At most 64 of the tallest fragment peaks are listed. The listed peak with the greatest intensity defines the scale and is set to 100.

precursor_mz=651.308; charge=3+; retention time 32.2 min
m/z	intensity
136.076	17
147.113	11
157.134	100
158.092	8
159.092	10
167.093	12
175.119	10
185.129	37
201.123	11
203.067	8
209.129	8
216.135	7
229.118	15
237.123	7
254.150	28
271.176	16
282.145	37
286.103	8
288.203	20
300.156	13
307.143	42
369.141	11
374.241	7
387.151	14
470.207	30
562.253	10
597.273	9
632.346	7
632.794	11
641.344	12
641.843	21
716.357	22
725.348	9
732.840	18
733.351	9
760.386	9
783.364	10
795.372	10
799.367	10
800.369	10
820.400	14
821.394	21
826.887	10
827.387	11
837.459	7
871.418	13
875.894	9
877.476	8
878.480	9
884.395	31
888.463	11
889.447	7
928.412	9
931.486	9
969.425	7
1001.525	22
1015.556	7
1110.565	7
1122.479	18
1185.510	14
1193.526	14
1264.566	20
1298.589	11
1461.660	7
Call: ALDSTTVAAH[Carbamidomethyl]ESEIYC[Carbamidomethyl]K, 0.90
Mods: carbamidomethylation on H10 and carbamidomethylation on C16
Calculated mass: 1950.8993 Da
Precursor neutral mass: 1950.902 Da
Fragment ions:
m/z 147.11: y1
m/z 307.14: y2
m/z 470.21: y3
m/z 799.37: y6
m/z 928.41: y7
m/z 1122.48: y8
m/z 1193.53: y9
m/z 597.27: y9^2
m/z 1264.57: y10
m/z 632.79: y10^2
m/z 732.84: y12^2
m/z 783.36: y13^2
m/z 826.89: y14^2
m/z 884.40: y15^2
m/z 185.13: b2
m/z 300.16: b3
m/z 875.89: y15-NH3^2
m/z 282.15: b3-H2O
m/z 157.13: a2
m/z 201.12: internal TV
m/z 203.07: internal DS
m/z 229.12: internal LD
m/z 136.08: immonium Y
m/z 800.37: y6+i
m/z 827.39: y14^2+i

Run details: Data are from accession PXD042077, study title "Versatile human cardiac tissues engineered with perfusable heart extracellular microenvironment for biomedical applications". Organism: Sus scrofa domesticus. The protein sample was treated with trypsin for digestion. Spectra were acquired by HCD fragmentation; the instrument was Q Exactive HF.